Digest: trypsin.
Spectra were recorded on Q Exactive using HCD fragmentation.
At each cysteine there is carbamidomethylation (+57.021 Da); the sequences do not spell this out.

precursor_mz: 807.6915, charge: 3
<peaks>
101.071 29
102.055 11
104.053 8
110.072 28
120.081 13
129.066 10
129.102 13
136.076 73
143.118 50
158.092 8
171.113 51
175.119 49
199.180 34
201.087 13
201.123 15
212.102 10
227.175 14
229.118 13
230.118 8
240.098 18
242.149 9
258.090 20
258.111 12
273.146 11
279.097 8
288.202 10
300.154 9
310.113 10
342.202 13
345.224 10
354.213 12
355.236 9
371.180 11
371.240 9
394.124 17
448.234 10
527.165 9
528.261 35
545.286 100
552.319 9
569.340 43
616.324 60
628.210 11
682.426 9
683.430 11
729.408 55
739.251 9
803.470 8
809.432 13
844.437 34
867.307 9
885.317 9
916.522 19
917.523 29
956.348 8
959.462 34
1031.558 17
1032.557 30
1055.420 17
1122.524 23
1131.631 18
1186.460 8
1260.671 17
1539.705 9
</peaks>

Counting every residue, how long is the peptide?
Residues: 21.

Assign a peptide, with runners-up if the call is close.
1) VAEQTGCHGDMLYDDLAPCLR: 0.99

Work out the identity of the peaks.
101.071 is immonium Q, 102.055 is immonium E, 104.053 is immonium M, 110.072 is immonium H, 136.076 is immonium Y, 143.118 is a2, 158.092 is y1-NH3, 171.113 is b2, 175.119 is y1, 201.087 is internal AE, 201.123 is internal DL-CO, 229.118 is internal DL, 258.090 is internal PC, 273.146 is y4++, 279.097 is internal YD, 288.202 is y2, 300.154 is b3, 310.113 is internal HGD, 394.124 is internal YDD, 448.234 is y3, 528.261 is y4-NH3, 545.286 is y4, 616.324 is y5, 729.408 is y6, 844.437 is y7, 959.462 is y8, 1055.420 is b10, 1122.524 is y9, 1186.460 is b11

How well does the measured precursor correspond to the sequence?
The calculated m/z comes out at 807.6926, for an error of -1.3 ppm.